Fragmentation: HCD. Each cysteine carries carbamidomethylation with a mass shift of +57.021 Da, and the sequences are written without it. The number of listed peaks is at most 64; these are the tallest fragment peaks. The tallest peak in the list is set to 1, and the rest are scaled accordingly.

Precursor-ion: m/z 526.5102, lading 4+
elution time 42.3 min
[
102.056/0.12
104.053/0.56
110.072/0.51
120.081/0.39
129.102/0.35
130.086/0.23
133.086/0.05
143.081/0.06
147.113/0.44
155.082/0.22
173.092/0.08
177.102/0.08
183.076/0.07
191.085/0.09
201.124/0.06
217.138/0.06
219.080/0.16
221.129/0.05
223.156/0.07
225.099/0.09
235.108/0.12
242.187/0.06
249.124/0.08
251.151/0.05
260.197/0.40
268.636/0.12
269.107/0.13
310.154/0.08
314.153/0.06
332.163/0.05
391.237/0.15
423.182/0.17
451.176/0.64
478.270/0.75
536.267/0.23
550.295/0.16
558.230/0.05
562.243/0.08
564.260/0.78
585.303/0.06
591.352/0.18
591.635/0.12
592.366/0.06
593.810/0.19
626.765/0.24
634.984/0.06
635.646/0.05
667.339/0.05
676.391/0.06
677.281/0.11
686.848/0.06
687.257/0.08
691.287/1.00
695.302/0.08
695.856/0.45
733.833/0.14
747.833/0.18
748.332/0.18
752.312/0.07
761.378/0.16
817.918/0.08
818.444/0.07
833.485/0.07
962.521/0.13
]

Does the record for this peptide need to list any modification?
No reportable modification.

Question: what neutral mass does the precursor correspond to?
2102.012 Da [(m/z − 1.00728) × 4].

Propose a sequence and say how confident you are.
  EAMHIMGFSHEEILSMLK | 99%

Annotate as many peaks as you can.
y1 147.11 | y2 260.20 | y3 391.24 | y4 478.27 | y5 591.35 | y7 833.49 | y8 962.52 | y9(2+) 550.30 | y10(2+) 593.81 | y11(2+) 667.34 | y12(2+) 695.86 | y13(2+) 761.38 | y14(2+) 817.92 | y16(3+) 634.98 | y1-H2O 129.10 | y1-NH3 130.09 | y2-H2O 242.19 | y10-NH3(2+) 585.30 | y12-H2O(2+) 686.85 | b2-H2O 183.08 | b4-H2O 451.18 | b5-H2O 564.26 | b6-H2O 695.30 | b10-H2O(2+) 562.24 | b11-H2O(2+) 626.77 | b12-H2O(2+) 691.29 | b13-H2O(2+) 747.83 | a1 102.06 | a2 173.09 | SM-CO internal 191.09 | LS internal 201.12 | SM internal 219.08 | HI-CO internal 223.16 | SH internal 225.10 | FS internal 235.11 | HI internal 251.15 | MH internal 269.11 | LSM-H2O internal 314.15 | LSM internal 332.16 | imm M 104.05 | imm H 110.07 | imm F 120.08 | b13-H2O(2+) iso1 748.33

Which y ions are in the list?
y1, y2, y3, y4, y5, y7, y8, y9, y10, y11, y12, y13, y14 and y16.

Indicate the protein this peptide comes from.
Myosin-10 (MYH10, P35580), residues 331 to 348.

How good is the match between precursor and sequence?
m/z calculated: 526.5072. Resulting error: +5.6 ppm.

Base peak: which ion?
At m/z 691.287 the ion is b12-H2O(2+), which denotes the first 12 residues (EAMHIMGFSHEE), charge 2+ after loss of water.